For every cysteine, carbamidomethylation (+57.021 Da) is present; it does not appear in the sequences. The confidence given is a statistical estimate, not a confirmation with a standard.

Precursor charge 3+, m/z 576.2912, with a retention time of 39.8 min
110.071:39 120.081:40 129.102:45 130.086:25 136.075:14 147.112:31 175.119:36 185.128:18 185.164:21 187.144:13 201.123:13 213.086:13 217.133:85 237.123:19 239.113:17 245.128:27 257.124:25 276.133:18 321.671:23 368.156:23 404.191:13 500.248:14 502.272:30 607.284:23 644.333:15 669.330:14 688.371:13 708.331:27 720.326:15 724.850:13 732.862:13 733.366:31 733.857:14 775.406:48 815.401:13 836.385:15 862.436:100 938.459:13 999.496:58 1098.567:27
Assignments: immonium H (110.071); immonium F (120.081); y1 (175.119); a2 (217.133); b2 (245.128); int. QQ (257.124); int. FQ (276.133); int. FQQ (404.191); y10^2+ (500.248); y5 (502.272); y13-NH3^2+ (669.330); y7 (688.371); y14-H2O^2+ (732.862); y14-NH3^2+ (733.366); y8 (775.406); y15^2+ (815.401); y9 (862.436); y10 (999.496); y11 (1098.567)
Top candidate: PFQQQVHSSSVNAAAR (0.99)
PTMs: none
Monoisotopic mass: 1725.8547 Da
Error: -1.7 ppm
Bond coverage: 9 of 15
Measured neutral mass: 1725.852 Da
Stretches of unproven order: S10-V11, N12-A15

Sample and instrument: Source organism: Homo sapiens. The technique used to fragment the peptides was HCD.